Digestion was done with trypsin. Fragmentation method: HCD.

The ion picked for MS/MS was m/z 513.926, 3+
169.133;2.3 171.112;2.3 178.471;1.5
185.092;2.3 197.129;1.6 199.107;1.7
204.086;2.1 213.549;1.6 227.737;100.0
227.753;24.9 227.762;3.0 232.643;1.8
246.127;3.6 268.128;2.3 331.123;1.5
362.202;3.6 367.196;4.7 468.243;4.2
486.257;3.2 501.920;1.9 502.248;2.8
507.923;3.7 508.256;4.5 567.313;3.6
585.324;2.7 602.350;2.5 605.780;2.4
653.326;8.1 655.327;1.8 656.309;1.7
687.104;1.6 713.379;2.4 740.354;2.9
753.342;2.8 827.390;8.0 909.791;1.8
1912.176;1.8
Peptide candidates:
* TPSVTVQSSGSFSQK [0.99]
Modifications: none
Calculated monoisotopic mass: 1538.7577 Da
Share of listed intensity explained: 26%
Bond coverage: 7 of 14
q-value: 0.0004
Neutral mass: 1538.756 Da
Ions assigned: 362.202: y3; 653.326: y6; 740.354: y7; 827.390: y8; 199.107: b2; 486.257: b5; 585.324: b6; 713.379: b7; 268.128: b3-H2O; 367.196: b4-H2O; 468.243: b5-H2O; 567.313: b6-H2O; 171.112: a2; 507.923: parent-H2O^3+; 508.256: parent-NH3^3+